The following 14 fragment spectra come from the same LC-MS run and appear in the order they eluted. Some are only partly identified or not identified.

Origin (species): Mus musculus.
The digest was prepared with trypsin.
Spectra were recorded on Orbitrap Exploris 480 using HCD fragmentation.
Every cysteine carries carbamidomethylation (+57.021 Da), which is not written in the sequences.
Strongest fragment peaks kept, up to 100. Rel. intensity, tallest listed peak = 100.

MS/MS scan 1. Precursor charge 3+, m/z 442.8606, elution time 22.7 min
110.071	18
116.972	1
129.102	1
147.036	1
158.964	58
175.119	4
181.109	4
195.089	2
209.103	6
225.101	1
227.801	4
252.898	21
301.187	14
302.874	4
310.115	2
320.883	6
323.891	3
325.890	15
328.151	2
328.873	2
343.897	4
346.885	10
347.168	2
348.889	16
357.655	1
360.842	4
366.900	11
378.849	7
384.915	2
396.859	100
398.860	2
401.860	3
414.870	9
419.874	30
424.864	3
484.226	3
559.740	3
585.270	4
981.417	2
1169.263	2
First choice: HAHGDSHTHGDR
Estimated probability: 0.90
Modifications: none
Theoretical neutral mass: 1325.5610 Da
Precursor error: -0.7 ppm
Explained intensity: 12%
Source protein: Zinc transporter SLC39A7 (Slc39a7, Q31125)
Order not fixed by the main ion series: H1-A2, G4-H7, G10-D11
Fragment annotation: {"Imm-H": 110.071, "y1": 175.119, "a2": 181.109, "b2": 209.103, "b3-H2O": 328.151, "y3": 347.168, "y4": 484.226, "y10^2": 559.740, "y5": 585.270, "y9": 981.417}

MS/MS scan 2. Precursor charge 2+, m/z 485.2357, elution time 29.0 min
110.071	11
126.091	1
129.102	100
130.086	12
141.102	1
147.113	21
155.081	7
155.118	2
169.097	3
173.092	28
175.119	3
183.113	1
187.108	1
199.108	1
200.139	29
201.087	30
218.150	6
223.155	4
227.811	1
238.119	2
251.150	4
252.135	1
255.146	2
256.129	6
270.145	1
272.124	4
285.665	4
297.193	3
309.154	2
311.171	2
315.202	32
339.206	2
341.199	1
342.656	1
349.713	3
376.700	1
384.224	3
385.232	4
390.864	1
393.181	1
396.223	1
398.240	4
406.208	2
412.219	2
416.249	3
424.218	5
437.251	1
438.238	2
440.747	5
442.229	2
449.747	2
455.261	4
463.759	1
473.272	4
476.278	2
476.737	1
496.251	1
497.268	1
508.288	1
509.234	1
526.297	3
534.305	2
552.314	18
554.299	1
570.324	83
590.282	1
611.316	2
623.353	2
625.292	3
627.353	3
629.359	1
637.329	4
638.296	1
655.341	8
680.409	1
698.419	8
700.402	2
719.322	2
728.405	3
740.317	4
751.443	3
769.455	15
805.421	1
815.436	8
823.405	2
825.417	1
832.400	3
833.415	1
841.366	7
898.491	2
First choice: HLEEENAK
Estimated probability: 0.90
Modifications: none
Theoretical neutral mass: 968.4563 Da
Precursor error: +0.5 ppm
Explained intensity: 33%
Source protein: Kinetochore protein NDC80 homolog (Ndc80, Q9D0F1)
Order not fixed by the main ion series: E5-N6
Fragment annotation: {"Imm-H": 110.071, "y1-H2O": 129.102, "y1-NH3": 130.086, "y1": 147.113, "y2-H2O": 200.139, "y2": 218.150, "a2": 223.155, "b2": 251.150, "b4": 509.234, "y5": 590.282, "y6": 719.322, "y7": 832.400}
Likely co-fragmented peptide: AEAKPGTPAK [z=2] - b2 201.087, b3 272.124, y3 315.202, y4 416.249, y5 473.272, b5 497.268, y6 570.324, b7 655.341, y7 698.419, y8 769.455

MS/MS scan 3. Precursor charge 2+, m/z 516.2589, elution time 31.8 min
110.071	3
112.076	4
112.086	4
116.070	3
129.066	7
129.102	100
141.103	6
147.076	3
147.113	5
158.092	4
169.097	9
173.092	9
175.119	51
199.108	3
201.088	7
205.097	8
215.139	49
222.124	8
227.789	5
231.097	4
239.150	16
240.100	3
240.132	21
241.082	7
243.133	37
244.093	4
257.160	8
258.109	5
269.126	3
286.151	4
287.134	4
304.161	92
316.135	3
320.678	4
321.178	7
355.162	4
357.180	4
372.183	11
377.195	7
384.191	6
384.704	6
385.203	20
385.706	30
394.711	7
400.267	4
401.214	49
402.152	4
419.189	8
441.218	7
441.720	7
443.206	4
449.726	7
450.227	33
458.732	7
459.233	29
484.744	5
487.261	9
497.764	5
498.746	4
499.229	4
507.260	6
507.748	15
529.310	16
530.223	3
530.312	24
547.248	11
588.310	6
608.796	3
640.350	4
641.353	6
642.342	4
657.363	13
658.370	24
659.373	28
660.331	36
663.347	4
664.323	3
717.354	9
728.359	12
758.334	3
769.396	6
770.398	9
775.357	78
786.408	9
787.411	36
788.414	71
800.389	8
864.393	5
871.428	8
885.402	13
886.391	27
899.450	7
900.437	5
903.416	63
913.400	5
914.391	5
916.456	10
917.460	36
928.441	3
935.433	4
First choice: KQDLQDER
Estimated probability: 0.99
Modifications: none
Theoretical neutral mass: 1030.5043 Da
Precursor error: -1.1 ppm
Explained intensity: 34%
Source protein: Rho-associated protein kinase 2 (Rock2, P70336)
Order not fixed by the main ion series: none
Fragment annotation: {"Imm-R-NH3": 112.086, "y1-NH3": 158.092, "y1": 175.119, "b2-H2O": 239.150, "b2-NH3": 240.132, "b2": 257.160, "y2-H2O": 286.151, "y2-NH3": 287.134, "y2": 304.161, "b3-NH3": 355.162, "y3": 419.189, "y7-H2O^2": 443.206, "precursor-NH3^2": 507.748, "y4-NH3": 530.223, "y4": 547.248, "y5": 660.331, "b6": 728.359, "y6-NH3": 758.334, "y6": 775.357, "y7-H2O": 885.402, "y7-NH3": 886.391, "y7": 903.416}
Likely co-fragmented peptide: LEEQKPER [z=2] - b2 243.133, y3 401.214, y4 529.310, y5 657.363, y6 786.408

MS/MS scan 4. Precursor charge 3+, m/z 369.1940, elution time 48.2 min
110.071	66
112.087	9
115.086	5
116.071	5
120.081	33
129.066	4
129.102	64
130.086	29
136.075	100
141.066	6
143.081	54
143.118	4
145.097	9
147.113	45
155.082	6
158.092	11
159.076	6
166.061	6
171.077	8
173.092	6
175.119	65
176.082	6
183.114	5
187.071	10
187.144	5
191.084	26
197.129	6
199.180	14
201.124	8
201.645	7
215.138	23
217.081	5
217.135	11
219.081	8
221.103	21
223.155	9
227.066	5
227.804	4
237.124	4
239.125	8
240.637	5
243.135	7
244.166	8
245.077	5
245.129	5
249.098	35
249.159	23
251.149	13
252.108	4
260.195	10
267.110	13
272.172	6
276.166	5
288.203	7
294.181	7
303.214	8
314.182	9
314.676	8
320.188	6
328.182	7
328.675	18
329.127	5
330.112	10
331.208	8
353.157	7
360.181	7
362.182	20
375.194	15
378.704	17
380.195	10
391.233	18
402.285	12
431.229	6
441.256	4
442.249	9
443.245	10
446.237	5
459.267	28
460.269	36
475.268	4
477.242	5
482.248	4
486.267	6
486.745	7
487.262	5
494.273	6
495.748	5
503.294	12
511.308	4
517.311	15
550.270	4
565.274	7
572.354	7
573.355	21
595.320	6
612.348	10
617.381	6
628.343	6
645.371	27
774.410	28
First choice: SMIEQDVKR
Estimated probability: 0.99
Modifications: none
Theoretical neutral mass: 1104.5597 Da
Precursor error: +0.4 ppm
Explained intensity: 19%
Order not fixed by the main ion series: S1-M2
Fragment annotation: {"Imm-R-NH3": 112.087, "y1-NH3": 158.092, "y1": 175.119, "a2": 191.084, "y3^2": 201.645, "b2": 219.081, "y2": 303.214, "y5-H2O^2": 314.182, "y5-NH3^2": 314.676, "y6-H2O^2": 378.704, "y3": 402.285, "y4": 517.311, "y5-NH3": 628.343, "y5": 645.371, "y6": 774.410}

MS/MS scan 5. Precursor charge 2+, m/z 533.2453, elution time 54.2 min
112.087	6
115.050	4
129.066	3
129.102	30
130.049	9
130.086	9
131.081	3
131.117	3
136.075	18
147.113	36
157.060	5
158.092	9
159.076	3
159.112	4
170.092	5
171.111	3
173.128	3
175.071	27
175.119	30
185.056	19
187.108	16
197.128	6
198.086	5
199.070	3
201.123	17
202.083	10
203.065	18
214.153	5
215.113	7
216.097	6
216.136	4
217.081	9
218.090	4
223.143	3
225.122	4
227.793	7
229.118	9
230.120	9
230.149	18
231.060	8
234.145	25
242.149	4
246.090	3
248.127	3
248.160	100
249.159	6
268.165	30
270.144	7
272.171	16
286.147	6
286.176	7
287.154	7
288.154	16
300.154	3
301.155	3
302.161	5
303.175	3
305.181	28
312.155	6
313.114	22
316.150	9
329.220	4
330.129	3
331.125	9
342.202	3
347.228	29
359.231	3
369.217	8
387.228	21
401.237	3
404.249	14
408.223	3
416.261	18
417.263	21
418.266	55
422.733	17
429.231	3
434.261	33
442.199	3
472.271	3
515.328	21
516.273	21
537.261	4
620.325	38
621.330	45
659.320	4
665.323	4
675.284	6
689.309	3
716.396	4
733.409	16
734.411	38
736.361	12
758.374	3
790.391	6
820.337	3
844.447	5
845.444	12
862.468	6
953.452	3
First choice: DDVAQENFK
Estimated probability: 0.90
Modifications: none
Theoretical neutral mass: 1064.4775 Da
Precursor error: -1.3 ppm
Explained intensity: 10%
Order not fixed by the main ion series: N7-F8
Fragment annotation: {"y1-H2O": 129.102, "y1-NH3": 130.086, "y1": 147.113, "a2": 203.065, "b2": 231.060, "b3": 330.129, "y3": 408.223, "y4": 537.261, "y5": 665.323, "y6": 736.361}
Likely co-fragmented peptide: DSQLSEVASK [z=2] - y2 234.145, y3 305.181, b3 331.125, y4 404.249, y6 620.325, y7 733.409

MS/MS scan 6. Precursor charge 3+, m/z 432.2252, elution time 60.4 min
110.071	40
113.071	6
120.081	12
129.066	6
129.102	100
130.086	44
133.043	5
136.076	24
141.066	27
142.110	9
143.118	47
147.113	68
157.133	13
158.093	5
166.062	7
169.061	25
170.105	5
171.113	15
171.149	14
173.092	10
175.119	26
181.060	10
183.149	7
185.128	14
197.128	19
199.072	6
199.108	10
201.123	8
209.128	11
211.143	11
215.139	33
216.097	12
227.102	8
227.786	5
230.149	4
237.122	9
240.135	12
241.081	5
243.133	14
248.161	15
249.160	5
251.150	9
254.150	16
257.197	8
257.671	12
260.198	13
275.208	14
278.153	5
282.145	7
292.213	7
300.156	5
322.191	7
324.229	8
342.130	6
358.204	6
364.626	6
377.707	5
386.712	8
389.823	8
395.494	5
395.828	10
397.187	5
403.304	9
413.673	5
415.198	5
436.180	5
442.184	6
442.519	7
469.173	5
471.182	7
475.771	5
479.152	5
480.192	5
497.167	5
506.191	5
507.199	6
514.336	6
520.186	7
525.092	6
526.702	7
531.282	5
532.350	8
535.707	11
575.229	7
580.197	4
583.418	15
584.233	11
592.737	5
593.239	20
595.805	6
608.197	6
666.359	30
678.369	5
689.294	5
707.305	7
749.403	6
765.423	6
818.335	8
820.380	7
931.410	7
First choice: SQEDDHPIIIK
Estimated probability: 0.99
Modifications: none
Theoretical neutral mass: 1293.6565 Da
Precursor error: -2.1 ppm
Explained intensity: 27%
Source protein: Biorientation of chromosomes in cell division protein 1-like 1 (Bod1l, E9Q6J5)
Order not fixed by the main ion series: S1-Q2, D4-H6, P7-I9
Fragment annotation: {"Imm-H": 110.071, "y1-H2O": 129.102, "y1-NH3": 130.086, "y1": 147.113, "b2-NH3": 199.072, "b2": 216.097, "y2": 260.198, "y5^2": 292.213, "y8^2": 475.771, "y9-H2O^2": 531.282, "y5": 583.418, "y10-NH3^2": 595.805}

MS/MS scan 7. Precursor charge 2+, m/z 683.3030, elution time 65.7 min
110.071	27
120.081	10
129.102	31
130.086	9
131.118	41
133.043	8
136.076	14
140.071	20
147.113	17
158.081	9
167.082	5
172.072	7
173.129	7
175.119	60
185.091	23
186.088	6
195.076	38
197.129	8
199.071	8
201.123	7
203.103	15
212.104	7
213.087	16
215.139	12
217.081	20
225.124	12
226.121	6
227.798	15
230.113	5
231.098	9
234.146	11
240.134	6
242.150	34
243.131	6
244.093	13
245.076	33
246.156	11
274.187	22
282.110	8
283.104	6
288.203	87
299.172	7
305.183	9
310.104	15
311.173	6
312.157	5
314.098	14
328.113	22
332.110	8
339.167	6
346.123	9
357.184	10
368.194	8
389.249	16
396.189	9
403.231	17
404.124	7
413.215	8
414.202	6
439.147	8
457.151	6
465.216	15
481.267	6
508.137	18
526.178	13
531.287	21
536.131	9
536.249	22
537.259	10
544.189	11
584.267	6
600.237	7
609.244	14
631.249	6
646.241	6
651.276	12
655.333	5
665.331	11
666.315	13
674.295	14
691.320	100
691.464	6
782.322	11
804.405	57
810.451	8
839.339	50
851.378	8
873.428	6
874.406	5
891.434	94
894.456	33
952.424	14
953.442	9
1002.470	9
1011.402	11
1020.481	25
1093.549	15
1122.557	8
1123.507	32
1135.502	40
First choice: ETDESLCQDIR
Estimated probability: 0.99
Modifications: only the fixed ones
Theoretical neutral mass: 1364.5878 Da
Precursor error: +2.7 ppm
Explained intensity: 40%
Source protein: HEAT repeat-containing protein 5A (Heatr5a, Q5PRF0)
Order not fixed by the main ion series: E1-T2
Fragment annotation: {"Imm-C(cam)": 133.043, "y1": 175.119, "a2": 203.103, "b2-H2O": 213.087, "b2": 231.098, "y2": 288.203, "internal DES-H2O": 314.098, "b3-H2O": 328.113, "internal DES": 332.110, "b3": 346.123, "y3": 403.231, "internal CQD": 404.124, "b4-H2O": 457.151, "y4": 531.287, "b5-H2O": 544.189, "precursor-H2O^2": 674.295, "y5": 691.320, "y6": 804.405, "y7-H2O": 873.428, "y7-NH3": 874.406, "y7": 891.434, "y8-H2O": 1002.470, "y8": 1020.481, "y9": 1135.502}

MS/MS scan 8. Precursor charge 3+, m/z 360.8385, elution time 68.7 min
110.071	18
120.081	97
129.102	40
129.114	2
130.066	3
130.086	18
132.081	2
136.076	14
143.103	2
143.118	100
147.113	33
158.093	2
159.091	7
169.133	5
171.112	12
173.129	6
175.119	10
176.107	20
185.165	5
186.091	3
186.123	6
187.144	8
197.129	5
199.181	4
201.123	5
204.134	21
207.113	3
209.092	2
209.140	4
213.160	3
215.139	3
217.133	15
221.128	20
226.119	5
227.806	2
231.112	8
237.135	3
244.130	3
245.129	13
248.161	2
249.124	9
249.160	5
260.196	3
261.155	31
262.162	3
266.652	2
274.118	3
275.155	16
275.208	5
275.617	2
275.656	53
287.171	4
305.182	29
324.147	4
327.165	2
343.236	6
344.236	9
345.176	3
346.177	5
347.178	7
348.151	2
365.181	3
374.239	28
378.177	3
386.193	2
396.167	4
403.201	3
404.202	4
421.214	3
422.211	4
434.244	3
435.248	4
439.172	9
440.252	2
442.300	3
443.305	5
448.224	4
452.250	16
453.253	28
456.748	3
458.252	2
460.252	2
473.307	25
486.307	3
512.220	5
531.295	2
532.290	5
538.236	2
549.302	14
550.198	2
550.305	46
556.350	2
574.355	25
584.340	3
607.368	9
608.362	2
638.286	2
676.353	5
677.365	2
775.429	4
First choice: DIPDYLCGK
Estimated probability: 0.80
Fragment annotation: {"y1-H2O": 129.102, "y1-NH3": 130.086, "Imm-Y": 136.076, "y1": 147.113, "y2-H2O": 186.123, "a2": 201.123, "y2": 204.134, "y6^2": 378.177}

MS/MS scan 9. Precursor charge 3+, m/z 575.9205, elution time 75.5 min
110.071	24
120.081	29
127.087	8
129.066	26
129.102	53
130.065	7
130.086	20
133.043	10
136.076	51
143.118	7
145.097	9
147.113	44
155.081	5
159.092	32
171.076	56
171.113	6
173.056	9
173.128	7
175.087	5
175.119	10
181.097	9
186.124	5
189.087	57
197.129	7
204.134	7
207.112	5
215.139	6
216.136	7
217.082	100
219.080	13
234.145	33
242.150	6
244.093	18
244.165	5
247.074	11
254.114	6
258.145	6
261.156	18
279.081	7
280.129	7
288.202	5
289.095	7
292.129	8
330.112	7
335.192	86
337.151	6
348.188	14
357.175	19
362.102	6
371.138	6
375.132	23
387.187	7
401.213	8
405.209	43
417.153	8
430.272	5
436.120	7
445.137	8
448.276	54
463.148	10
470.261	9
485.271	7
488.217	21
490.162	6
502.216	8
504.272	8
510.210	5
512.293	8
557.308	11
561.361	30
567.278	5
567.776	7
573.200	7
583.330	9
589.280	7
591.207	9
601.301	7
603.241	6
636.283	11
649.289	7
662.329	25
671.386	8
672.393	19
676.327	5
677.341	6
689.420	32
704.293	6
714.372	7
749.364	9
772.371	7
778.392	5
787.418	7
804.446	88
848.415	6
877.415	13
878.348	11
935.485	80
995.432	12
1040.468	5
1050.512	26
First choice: KEEDFNDWCQQVK
Estimated probability: 0.90
Modifications: only the fixed ones
Theoretical neutral mass: 1724.7464 Da
Precursor error: -3.9 ppm
Explained intensity: 16%
Source protein: Cysteine protease (Atg4b, Q3UNF6)
Order not fixed by the main ion series: K1-E2, N6-D7, C9-V12
Fragment annotation: {"Imm-F": 120.081, "y1-H2O": 129.102, "y1-NH3": 130.086, "Imm-C(cam)": 133.043, "y1": 147.113, "Imm-W": 159.092, "b2": 258.145, "b3": 387.187, "y4-NH3": 485.271, "b4": 502.216, "b5": 649.289, "y5": 662.329, "y6": 848.415, "b7": 878.348}
Likely co-fragmented peptide: TDMDQIITSK [z=2] - b2 217.082, y2 234.145, y3 335.192, y4 448.276, b4 463.148, y5 561.361, b5 591.207, y6 689.420, b6 704.293, y7 804.446, y8 935.485, y9 1050.512

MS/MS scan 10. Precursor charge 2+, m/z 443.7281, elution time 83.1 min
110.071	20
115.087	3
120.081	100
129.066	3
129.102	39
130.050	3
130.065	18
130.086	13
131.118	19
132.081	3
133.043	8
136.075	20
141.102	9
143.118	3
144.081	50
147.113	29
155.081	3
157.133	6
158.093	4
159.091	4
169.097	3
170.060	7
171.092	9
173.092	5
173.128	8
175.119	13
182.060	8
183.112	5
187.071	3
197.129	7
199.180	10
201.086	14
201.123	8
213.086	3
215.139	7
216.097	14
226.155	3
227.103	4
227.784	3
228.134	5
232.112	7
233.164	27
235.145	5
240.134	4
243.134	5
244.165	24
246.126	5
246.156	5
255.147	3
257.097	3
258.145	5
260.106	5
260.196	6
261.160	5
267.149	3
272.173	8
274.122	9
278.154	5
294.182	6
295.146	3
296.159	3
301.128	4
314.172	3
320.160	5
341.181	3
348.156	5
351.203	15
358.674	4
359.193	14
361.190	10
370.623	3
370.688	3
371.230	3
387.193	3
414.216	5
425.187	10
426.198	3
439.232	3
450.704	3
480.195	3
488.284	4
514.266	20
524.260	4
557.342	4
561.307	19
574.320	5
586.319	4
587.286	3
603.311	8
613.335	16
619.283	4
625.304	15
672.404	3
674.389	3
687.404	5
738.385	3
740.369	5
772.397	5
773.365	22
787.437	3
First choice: LCVYGFK
Estimated probability: 0.99
Modifications: only the fixed ones
Theoretical neutral mass: 885.4419 Da
Precursor error: -0.2 ppm
Explained intensity: 34%
Source protein: Serine protease FAM111A (Fam111a, Q9D2L9)
Order not fixed by the main ion series: none
Fragment annotation: {"Imm-F": 120.081, "y1-H2O": 129.102, "y1-NH3": 130.086, "Imm-C(cam)": 133.043, "Imm-Y": 136.075, "y1": 147.113, "a2": 246.126, "b2": 274.122, "y2": 294.182, "internal VYG": 320.160, "y3": 351.203, "internal CVYG": 480.195, "y4": 514.266, "y5": 613.335, "y6": 773.365}

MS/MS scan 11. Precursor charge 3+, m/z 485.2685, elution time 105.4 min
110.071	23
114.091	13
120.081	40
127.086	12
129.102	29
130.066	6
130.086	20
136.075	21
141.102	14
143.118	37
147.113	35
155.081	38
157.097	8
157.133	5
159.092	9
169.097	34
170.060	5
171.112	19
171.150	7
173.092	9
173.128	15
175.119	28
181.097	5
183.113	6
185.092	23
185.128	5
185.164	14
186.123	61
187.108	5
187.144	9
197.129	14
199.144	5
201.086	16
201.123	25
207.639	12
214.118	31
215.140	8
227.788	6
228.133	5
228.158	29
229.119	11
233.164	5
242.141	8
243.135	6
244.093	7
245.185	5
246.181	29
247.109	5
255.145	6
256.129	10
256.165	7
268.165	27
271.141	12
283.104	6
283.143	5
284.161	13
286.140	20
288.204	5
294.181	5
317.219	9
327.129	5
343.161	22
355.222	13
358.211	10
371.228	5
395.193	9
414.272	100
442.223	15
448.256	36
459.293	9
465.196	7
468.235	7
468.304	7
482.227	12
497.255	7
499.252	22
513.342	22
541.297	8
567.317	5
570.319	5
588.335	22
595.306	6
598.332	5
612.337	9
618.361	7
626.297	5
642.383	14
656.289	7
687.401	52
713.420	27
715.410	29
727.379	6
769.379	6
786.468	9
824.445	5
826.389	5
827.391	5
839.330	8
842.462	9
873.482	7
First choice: NVGLDIEAEVPAVK
Estimated probability: 0.99
Modifications: none
Theoretical neutral mass: 1452.7824 Da
Precursor error: +0.9 ppm
Explained intensity: 35%
Order not fixed by the main ion series: N1-V2, L4-D5
Fragment annotation: {"y1-H2O": 129.102, "y1-NH3": 130.086, "y1": 147.113, "a2": 186.123, "y4^2": 207.639, "b2": 214.118, "y2": 246.181, "internal VPA": 268.165, "b3": 271.141, "internal GLD": 286.140, "y3": 317.219, "y4": 414.272, "b5-NH3": 482.227, "b5": 499.252, "y5": 513.342, "b6-NH3": 595.306, "b6": 612.337, "y6": 642.383, "y7": 713.420, "y8-H2O": 824.445, "y8": 842.462}

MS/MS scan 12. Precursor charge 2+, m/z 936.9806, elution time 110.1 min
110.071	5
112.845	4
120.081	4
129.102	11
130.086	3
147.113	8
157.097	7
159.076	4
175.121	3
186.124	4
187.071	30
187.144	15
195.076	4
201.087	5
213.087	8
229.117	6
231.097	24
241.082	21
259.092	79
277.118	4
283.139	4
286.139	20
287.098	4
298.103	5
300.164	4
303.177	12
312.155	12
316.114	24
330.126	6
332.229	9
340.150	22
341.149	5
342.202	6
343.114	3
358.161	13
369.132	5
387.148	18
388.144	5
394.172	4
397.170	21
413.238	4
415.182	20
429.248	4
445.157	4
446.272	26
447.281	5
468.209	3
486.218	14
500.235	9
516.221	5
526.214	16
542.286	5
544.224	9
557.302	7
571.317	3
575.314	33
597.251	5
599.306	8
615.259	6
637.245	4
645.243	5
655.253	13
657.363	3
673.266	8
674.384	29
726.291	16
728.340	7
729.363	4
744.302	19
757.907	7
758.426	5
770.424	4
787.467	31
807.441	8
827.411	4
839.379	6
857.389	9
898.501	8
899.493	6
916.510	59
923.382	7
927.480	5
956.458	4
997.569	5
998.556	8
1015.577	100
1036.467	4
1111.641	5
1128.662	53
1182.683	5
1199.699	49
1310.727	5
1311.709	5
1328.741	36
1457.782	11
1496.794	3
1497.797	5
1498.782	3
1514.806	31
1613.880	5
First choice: EEVGEEAIVELVENGKK selected as M+1
Estimated probability: 0.90
Modifications: none
Theoretical neutral mass: 1870.9524 Da
Explained intensity: 81%
Order not fixed by the main ion series: G15-K16
Fragment annotation: {"y1-H2O": 129.102, "y1-NH3": 130.086, "y1": 147.113, "internal VG": 157.097, "internal GE-CO": 159.076, "internal GK": 186.124, "internal GE": 187.071, "internal EA": 201.087, "internal EV": 229.117, "a2": 231.097, "b2-H2O": 241.082, "b2": 259.092, "internal EVG": 286.139, "internal GEE-H2O": 298.103, "internal GEE": 316.114, "y3": 332.229, "b3-H2O": 340.150, "internal IVE": 342.202, "b3": 358.161, "internal GEEA": 387.148, "b4-H2O": 397.170, "internal EAIV": 413.238, "b4": 415.182, "y4-NH3": 429.248, "y4": 446.272, "b5-H2O": 526.214, "b5": 544.224, "y5-H2O": 557.302, "y5": 575.314, "b6-H2O": 655.253, "b6": 673.266, "y6": 674.384, "b7-H2O": 726.291, "b7": 744.302, "y14^2": 757.907, "y7": 787.467, "y15^2": 807.441, "b8-H2O": 839.379, "b8": 857.389, "y8-H2O": 898.501, "y8": 916.510, "precursor-H2O^2": 927.480, "b9": 956.458, "y9-H2O": 997.569, "y9-NH3": 998.556, "y9": 1015.577, "y10-NH3": 1111.641, "y10": 1128.662, "y11": 1199.699, "y12-H2O": 1310.727, "y12-NH3": 1311.709, "y12": 1328.741, "y13": 1457.782, "y14-H2O": 1496.794, "y14-H2O+i": 1497.797, "y14": 1514.806, "y15": 1613.880}

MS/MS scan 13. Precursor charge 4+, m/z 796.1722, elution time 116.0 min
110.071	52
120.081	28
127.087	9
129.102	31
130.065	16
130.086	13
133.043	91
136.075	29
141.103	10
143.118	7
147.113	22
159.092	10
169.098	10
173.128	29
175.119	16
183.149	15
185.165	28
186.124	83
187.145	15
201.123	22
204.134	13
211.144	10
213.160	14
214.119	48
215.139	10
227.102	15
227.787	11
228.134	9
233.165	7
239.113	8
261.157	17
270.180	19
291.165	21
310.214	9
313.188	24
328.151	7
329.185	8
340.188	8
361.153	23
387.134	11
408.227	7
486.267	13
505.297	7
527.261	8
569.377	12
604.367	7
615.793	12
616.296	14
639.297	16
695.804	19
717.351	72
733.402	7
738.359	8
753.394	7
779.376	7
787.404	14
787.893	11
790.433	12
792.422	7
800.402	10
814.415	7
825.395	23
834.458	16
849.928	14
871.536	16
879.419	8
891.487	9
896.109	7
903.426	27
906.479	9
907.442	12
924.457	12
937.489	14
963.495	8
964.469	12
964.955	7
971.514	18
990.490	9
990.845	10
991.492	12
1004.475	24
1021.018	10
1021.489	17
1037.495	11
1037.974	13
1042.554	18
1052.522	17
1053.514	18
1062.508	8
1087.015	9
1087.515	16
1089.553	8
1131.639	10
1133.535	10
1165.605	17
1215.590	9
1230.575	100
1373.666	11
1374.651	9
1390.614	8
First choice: VLGLLHEELHGPGSMGALNTLAHTEVTLSGK
Estimated probability: 0.99
Modifications: none
Theoretical neutral mass: 3180.6601 Da
Precursor error: -0.1 ppm
Explained intensity: 28%
Source protein: Elongator complex protein 5 (Elp5, Q99L85)
Order not fixed by the main ion series: V1-L2, H6-E8, G11-G16, T20-L21, T27-L28
Fragment annotation: {"Imm-H": 110.071, "y1-H2O": 129.102, "y1-NH3": 130.086, "y1": 147.113, "a2": 185.165, "y2-H2O": 186.124, "y2": 204.134, "b2": 213.160, "b3": 270.180, "y3": 291.165, "y9^2": 486.267, "y5": 505.297, "y6": 604.367, "y7": 733.402, "b16^2": 814.415, "y8": 834.458, "b17^2": 849.928, "b8": 891.487, "y26^3": 896.109, "b18^2": 906.479, "b19^2": 963.495, "y9": 971.514, "y21^2": 1021.018, "y10": 1042.554, "y22^2": 1089.553, "b23-H2O^2": 1165.605}

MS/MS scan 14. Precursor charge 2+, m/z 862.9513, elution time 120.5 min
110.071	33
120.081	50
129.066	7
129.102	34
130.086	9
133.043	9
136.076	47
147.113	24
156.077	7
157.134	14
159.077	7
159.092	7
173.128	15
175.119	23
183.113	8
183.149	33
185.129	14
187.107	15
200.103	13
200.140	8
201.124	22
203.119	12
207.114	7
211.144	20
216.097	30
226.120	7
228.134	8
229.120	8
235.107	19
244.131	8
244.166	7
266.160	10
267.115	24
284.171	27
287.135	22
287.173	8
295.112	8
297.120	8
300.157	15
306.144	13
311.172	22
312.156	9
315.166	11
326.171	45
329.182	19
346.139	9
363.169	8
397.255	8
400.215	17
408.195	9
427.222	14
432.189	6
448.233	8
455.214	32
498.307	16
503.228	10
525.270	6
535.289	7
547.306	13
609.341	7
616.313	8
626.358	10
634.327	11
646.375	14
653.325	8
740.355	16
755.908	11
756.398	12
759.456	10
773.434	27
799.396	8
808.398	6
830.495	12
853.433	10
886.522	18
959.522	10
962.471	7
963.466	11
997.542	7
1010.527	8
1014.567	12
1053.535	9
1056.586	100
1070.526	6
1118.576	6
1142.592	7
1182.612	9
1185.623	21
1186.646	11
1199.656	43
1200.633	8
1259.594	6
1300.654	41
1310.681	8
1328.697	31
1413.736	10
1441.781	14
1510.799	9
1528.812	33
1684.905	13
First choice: DVPLDEPEAIVVLCR
Estimated probability: 0.99
Modifications: only the fixed ones
Theoretical neutral mass: 1723.8815 Da
Precursor error: +3.8 ppm
Explained intensity: 20%
Source protein: Nucleolar pre-ribosomal-associated protein 1 (Urb1, Q571H0)
Order not fixed by the main ion series: D1-V2, L13-C14
Fragment annotation: {"Imm-C(cam)": 133.043, "y1": 175.119, "a2": 187.107, "b3": 312.156, "y3": 448.233, "y4": 547.306, "y5": 646.375, "y13^2": 755.908, "y6": 759.456, "y7": 830.495, "y8": 959.522, "y9": 1056.586, "y10": 1185.623, "y11": 1300.654, "y12": 1413.736, "y13": 1510.799}